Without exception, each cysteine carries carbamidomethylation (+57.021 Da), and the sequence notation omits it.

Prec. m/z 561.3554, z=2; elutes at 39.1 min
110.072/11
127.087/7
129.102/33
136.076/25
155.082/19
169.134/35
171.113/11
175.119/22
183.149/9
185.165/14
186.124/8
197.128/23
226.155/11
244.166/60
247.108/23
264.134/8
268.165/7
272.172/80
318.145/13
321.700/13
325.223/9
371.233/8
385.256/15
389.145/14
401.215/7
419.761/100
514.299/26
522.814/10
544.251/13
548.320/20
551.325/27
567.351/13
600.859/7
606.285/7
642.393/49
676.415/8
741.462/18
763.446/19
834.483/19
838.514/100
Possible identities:
- LGIPVKLEPR [almost certain, 99%]
Modified residues: none | Formula: C52H92N14O13 | Theoretical neutral mass: 1120.6968 Da | Mass error: -0.5 ppm | Explained intensity: 57% | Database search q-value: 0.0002 | Protein match: Basement membrane-specific heparan sulfate proteoglycan core protein (Hspg2, Q05793) | Location: 2471-2480 | Neutral mass: 1120.696 Da
Labelled peaks:
- 175.12: y1 +R
- 272.17: y2 +P
- 401.22: y3 +E
- 514.30: y4 +L
- 642.39: y5 +K
- 321.70: y5(2+)
- 741.46: y6 +V
- 371.23: y6(2+)
- 838.51: y7 +P
- 419.76: y7(2+)
- 171.11: b2 +LG
- 169.13: int. PV-CO
- 197.13: int. PV
- 268.17: int. GIP
- 325.22: int. PVK
- 567.35: int. PVKLE

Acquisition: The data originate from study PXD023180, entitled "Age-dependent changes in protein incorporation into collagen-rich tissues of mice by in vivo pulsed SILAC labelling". Sample from Mus musculus. Conditions of this sample: treatment: pulsed SILAC heavy lysine diet. The protease here was trypsin. Fragmentation used: HCD.